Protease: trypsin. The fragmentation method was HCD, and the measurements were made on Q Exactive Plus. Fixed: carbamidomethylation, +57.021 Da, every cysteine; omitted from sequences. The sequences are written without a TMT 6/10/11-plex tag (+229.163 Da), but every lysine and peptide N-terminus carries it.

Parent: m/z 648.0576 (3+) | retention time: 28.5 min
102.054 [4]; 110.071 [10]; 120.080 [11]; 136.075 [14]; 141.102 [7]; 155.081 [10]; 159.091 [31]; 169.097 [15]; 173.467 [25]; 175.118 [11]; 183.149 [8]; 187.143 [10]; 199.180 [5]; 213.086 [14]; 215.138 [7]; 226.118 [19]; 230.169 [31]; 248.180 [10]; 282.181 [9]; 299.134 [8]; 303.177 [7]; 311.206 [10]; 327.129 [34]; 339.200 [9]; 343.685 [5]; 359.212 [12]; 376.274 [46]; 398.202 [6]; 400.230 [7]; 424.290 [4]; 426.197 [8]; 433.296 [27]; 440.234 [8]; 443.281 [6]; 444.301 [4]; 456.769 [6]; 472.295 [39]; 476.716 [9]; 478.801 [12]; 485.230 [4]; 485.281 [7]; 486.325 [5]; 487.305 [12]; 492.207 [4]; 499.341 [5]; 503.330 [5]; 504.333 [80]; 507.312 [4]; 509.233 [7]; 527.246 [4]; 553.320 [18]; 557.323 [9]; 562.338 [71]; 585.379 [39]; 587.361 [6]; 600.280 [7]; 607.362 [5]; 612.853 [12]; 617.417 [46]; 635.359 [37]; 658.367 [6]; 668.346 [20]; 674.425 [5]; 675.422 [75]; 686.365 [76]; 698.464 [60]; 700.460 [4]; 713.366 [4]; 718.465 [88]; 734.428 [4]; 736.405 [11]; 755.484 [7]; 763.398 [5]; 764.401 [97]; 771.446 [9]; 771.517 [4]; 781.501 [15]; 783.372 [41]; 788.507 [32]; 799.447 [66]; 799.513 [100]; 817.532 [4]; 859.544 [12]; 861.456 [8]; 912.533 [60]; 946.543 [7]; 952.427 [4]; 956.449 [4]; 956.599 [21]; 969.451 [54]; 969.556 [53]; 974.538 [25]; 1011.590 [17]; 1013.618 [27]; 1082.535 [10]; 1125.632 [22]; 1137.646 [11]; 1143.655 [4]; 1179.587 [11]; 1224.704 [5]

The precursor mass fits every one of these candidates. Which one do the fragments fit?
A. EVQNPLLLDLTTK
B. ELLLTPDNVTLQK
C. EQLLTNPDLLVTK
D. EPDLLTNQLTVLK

B
Per candidate, the matched b and y ions number 2 for A, 14 for B, 2 for C and 2 for D.

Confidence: 0.99
Peak identities: b5 at 799.51; y4 at 718.47; y2 at 504.33; b4 at 698.46; y3 at 617.42; y1 at 376.27; b3 at 585.38; b2 at 472.30; int. PDN at 327.13; tag ion at 230.17; b8 at 1125.63; b7 at 1011.59; b5-H2O at 781.50; b1 at 359.21; y2-NH3 at 487.31; int. PDNV at 426.20; y2-H2O at 486.33; b9 at 1224.70; y5 at 817.53; y4-H2O at 700.46; a2 at 444.30; imm(E) at 102.05; a5 at 771.52; int. PDNVT at 527.25; y8 at 1143.66